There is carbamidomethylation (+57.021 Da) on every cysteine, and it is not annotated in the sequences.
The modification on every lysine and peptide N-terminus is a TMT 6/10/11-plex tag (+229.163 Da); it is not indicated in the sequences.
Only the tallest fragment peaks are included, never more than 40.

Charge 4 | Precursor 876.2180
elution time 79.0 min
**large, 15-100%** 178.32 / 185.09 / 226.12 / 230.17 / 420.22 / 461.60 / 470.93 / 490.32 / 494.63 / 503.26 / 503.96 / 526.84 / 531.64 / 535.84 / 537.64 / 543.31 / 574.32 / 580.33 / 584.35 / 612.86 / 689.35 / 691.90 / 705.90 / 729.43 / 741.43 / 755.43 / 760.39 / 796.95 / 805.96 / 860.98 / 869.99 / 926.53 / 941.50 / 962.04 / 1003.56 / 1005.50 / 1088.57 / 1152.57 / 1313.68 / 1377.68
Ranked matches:
1. GTLKGHN[Deamidated]GWVTQIATTPQFPDM[Oxidation]ILSASR (fairly confident, 90%)
Modified residues: deamidation on N7 and oxidation on M22; Mass error: -1.8 ppm; Matched intensity: 76%; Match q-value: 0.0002; From protein: Small ribosomal subunit protein RACK1 (RACK1, P63244); Residues: 9-36; Organism: Homo sapiens; Order not fixed by the main ion series: G1-H6, P17-Q18, P20-L24, S25-R28
Identified fragments:
b12++	869.99
b7++	584.35
y9-CH4SO	941.50
y9	1005.50
y12-CH4SO	1313.68
internal-PQ	226.12
b10++	755.43
b12+++	580.33
y12	1377.68
b10+++	503.96
b9++	705.90
b11-H2O++	796.95
y10-CH4SO	1088.57
b12-H2O++	860.98
b6++	526.84
b13++	926.53
b11++	805.96
y12++	689.35
y7-CH4SO	729.43
b14++	962.04
y10	1152.57
b9+++	470.93
y4	420.22
b15-H2O++	1003.56
intact tag	230.17
b11+++	537.64
b8++	612.86
y9++	503.26

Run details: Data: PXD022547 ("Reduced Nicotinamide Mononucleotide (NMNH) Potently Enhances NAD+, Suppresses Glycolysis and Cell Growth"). The sample under study is from Homo sapiens. Recorded for this sample: material: cultured cells. Protein cleavage by trypsin. MS instrument: Orbitrap Fusion Lumos | fragmentation: HCD.